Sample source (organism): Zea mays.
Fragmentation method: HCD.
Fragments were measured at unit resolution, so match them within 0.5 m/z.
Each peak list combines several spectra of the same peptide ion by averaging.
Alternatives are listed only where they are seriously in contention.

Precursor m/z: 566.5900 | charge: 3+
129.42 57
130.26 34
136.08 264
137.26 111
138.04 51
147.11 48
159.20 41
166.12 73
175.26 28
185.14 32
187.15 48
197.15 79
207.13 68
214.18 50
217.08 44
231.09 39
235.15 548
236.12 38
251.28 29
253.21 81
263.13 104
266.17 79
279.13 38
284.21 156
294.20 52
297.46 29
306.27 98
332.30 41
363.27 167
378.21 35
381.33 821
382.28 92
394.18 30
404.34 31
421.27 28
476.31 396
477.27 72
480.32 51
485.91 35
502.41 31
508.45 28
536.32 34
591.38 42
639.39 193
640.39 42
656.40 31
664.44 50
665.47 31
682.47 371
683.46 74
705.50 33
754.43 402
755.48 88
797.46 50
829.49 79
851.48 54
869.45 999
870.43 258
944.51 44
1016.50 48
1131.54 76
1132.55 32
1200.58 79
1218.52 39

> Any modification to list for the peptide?
The answer is no.

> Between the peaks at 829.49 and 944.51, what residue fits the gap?
The residue mass of aspartate (D) is 115.03, which matches the gap of 115.02.

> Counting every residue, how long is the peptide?
Number of residues: 14.

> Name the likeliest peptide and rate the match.
GRFDYDDFDSVPHK [very high, 99%]

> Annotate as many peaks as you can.
136.08 imm(Y), 147.11 y1, 197.15 b2-NH3, 214.18 b2, 284.21 y2, 363.27 y3-H2O, 381.33 y3, 382.28 y3 iso1, 476.31 b4, 477.27 b4 iso1, 480.32 y4, 639.39 b5, 640.39 b5 iso1, 664.44 y6-H2O, 682.47 y6, 683.46 y6 iso1, 754.43 b6, 755.48 b6 iso1, 829.49 y7, 869.45 b7, 870.43 b7 iso1, 944.51 y8, 1016.50 b8, 1131.54 b9, 1132.55 b9 iso1, 1200.58 b10-H2O, 1218.52 b10

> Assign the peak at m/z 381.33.
Ion y3 is the peak at m/z 381.33: the last 3 residues (PHK), charge 1+.

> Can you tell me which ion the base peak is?
m/z 869.45, ion b7, the first 7 residues (GRFDYDD), charge 1+.

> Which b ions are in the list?
b2, b4, b5, b6, b7, b8, b9 and b10.

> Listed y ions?
y1, y2, y3, y4, y6, y7 and y8.